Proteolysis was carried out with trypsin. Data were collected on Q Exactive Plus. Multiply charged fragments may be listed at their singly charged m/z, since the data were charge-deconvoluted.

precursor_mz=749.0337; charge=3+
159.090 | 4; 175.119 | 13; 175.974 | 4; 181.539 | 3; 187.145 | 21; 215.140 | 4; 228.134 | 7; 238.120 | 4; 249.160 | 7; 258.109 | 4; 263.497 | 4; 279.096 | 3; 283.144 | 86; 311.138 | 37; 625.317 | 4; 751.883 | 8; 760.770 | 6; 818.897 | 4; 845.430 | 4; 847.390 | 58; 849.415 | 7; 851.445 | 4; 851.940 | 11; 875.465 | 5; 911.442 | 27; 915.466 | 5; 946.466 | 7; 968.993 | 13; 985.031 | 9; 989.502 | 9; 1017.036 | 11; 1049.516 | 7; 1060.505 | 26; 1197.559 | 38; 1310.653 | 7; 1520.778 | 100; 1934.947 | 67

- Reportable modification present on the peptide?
  Yes, report carbamidomethylation on C17.

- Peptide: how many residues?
  A total of 18 residues.

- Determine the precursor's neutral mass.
  In daltons, 2244.079, from (m/z − 1.00728) × 3.

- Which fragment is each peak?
  175.119 [y1 +R]; 847.390 [y6]; 946.466 [y7 +V]; 1060.505 [y8 +N]; 1197.559 [y9 +H]; 1310.653 [y10 +L]; 1520.778 [y12 +PL]; 911.442 [y15²⁺ +GED]; 1934.947 [y16 +L]; 1049.516 [y17²⁺ +Y]; 311.138 [b2 +FY]; 751.883 [y12-H2O²⁺]; 283.144 [a2]; 159.090 [Imm-W]

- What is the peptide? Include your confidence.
  FYLGEDPLLHNVPTWQC(cam)R, probability 0.99

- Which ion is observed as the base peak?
  At m/z 1520.778 the ion is y12, which denotes the last 12 residues (PLLHNVPTWQCR), charge 1+.

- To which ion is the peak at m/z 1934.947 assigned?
  Ion: y16. m/z: 1934.947. Corresponds to the last 16 residues (LGEDPLLHNVPTWQCR), charge 1+.